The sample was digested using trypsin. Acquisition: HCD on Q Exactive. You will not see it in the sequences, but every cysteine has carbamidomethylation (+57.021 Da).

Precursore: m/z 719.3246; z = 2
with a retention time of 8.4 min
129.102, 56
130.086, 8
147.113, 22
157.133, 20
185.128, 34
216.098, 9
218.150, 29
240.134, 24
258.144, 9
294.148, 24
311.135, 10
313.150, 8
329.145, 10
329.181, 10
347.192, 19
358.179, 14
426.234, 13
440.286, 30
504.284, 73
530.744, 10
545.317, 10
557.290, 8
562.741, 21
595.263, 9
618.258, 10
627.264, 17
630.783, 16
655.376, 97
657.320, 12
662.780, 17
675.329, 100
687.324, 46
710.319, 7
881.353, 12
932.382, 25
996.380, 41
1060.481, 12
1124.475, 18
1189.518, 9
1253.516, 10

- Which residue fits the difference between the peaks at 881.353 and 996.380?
  Observed difference: 115.027. Matching residue: aspartate (D). Residue mass: 115.027.

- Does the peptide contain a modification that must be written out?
  Yep: oxidation on M8 and deamidation on Q10.

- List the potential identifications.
  LAEKDEEM(ox)EQ(deam)AK [99%]

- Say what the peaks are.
  129.102 y1-H2O; 130.086 y1-NH3; 147.113 y1; 157.133 a2; 185.128 b2; 218.150 y2; 329.181 y3-H2O; 347.192 y3; 530.744 y9-CH4SO²⁺; 557.290 b5; 562.741 y9²⁺; 595.263 y10-CH4SO²⁺; 618.258 y10-H2O²⁺; 627.264 y10²⁺; 630.783 y11-CH4SO²⁺; 662.780 y11²⁺; 687.324 parent-CH4SO²⁺; 710.319 parent-H2O²⁺; 881.353 y7; 932.382 y8-CH4SO; 996.380 y8; 1060.481 y9-CH4SO; 1124.475 y9; 1189.518 y10-CH4SO; 1253.516 y10

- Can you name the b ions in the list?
  b2 and b5.

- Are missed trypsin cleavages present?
  Total missed: 1 (after K4).

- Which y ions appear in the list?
  y1, y2, y3, y7, y8, y9, y10 and y11.